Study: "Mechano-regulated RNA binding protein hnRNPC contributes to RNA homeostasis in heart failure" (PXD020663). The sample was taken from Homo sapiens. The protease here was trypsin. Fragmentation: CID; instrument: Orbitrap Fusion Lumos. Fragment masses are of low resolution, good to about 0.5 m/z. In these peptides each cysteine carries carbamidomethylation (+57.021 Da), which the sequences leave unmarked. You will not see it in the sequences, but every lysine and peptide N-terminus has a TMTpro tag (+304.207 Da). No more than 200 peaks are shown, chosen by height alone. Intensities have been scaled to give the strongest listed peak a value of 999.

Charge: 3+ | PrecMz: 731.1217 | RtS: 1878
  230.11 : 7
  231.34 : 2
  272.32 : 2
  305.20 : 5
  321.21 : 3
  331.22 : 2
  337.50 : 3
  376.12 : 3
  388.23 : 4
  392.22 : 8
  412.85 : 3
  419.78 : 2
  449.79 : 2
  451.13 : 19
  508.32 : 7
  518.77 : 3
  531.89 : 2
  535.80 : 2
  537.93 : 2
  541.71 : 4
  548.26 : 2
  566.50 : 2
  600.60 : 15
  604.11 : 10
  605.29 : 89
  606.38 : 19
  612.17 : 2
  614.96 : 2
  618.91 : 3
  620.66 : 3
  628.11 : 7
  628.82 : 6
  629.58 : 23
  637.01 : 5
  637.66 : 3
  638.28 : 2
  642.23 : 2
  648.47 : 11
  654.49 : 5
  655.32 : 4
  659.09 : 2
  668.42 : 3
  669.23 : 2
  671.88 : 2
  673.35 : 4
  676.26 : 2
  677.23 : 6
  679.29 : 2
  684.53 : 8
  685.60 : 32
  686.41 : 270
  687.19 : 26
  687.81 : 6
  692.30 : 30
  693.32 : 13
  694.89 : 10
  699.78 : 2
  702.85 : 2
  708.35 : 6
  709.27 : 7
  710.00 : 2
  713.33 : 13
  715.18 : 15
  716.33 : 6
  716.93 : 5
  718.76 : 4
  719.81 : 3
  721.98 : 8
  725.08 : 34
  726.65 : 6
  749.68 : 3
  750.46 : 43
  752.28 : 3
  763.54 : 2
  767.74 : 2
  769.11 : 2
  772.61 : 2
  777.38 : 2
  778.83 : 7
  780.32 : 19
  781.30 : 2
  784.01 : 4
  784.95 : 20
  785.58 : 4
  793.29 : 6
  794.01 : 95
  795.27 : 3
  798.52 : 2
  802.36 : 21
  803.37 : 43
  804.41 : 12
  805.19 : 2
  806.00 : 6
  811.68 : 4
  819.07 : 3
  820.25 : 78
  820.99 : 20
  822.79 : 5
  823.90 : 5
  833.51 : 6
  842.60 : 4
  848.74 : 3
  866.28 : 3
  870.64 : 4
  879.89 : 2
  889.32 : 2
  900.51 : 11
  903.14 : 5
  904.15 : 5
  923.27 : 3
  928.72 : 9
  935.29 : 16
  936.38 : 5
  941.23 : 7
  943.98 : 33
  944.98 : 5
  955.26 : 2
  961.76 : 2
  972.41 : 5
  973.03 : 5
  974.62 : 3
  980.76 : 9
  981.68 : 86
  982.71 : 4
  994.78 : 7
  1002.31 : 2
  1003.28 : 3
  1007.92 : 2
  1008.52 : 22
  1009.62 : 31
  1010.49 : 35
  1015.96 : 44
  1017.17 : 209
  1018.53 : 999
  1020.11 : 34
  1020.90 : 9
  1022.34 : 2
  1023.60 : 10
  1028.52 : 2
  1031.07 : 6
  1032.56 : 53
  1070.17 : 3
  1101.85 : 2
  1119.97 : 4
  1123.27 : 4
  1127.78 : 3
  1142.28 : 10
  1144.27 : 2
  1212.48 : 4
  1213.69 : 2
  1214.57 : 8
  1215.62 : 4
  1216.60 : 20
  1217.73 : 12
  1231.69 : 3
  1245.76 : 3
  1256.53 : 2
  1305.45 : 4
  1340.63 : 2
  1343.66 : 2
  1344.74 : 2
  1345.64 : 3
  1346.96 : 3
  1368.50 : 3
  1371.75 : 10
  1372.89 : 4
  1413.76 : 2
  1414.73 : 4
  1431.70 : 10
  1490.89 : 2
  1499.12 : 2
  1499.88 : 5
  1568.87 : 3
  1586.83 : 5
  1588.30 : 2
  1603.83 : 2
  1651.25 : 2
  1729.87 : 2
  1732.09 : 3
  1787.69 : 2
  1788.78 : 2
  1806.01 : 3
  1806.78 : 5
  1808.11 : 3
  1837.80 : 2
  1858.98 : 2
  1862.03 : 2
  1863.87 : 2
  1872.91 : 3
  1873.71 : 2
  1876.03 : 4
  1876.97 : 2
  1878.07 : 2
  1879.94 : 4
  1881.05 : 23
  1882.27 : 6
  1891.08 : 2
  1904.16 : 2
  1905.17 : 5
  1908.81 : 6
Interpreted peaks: 605.29 is y3 +PGK, 692.30 is y4 +S, 820.25 is y5 +Q, 686.41 is b4++, 750.46 is b5++ +Q, 794.01 is b6++ +S, 802.36 is y5-H2O, 803.37 is y5-NH3, 725.08 is parent-H2O+++, 606.38 is y3 M+1, 693.32 is y4 M+1, 804.41 is y5-NH3 M+1
Candidates, best first:
* SKKDQSPGK (prob. 99%)
PTMs: only the fixed ones
Error: -2.1 ppm
Share of listed intensity explained: 23%
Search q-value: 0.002
Protein's organism: Homo sapiens
Order not fixed by the main ion series: S1-D4, P7-K9